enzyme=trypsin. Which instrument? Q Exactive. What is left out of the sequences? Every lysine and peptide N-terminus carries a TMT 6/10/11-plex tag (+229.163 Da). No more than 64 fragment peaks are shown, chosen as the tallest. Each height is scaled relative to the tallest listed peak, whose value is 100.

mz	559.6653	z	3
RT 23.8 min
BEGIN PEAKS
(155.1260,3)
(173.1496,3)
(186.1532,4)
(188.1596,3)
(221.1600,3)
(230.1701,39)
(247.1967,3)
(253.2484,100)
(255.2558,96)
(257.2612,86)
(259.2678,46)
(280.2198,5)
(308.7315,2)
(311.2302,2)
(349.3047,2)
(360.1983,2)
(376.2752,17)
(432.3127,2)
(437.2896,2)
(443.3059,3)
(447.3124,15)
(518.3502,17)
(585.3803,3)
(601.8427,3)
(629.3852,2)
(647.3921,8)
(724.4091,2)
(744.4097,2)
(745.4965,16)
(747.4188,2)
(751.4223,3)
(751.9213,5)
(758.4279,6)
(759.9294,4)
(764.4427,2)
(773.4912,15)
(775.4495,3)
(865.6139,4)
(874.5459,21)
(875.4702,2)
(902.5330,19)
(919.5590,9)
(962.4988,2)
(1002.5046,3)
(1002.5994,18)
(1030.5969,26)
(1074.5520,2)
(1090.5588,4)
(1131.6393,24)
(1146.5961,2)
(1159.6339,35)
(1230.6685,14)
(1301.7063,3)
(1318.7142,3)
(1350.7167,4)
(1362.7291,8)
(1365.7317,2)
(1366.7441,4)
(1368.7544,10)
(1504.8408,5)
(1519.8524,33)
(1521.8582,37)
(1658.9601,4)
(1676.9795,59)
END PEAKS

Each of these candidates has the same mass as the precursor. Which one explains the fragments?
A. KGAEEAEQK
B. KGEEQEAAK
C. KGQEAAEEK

The peptide is KGEEQEAAK (B).

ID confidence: firm
Labelled peaks:
mz,ion
376.2752,y1
447.3124,y2
518.3502,y3
647.3921,y4
775.4495,y5
1090.5588,y8
773.4912,b3
902.5330,b4
1030.5969,b5
1159.6339,b6
1230.6685,b7
1301.7063,b8
629.3852,y4-H2O
758.4279,y5-NH3
745.4965,a3
1002.5994,a5
1131.6393,a6
1676.9795,prec
230.1701,whole tag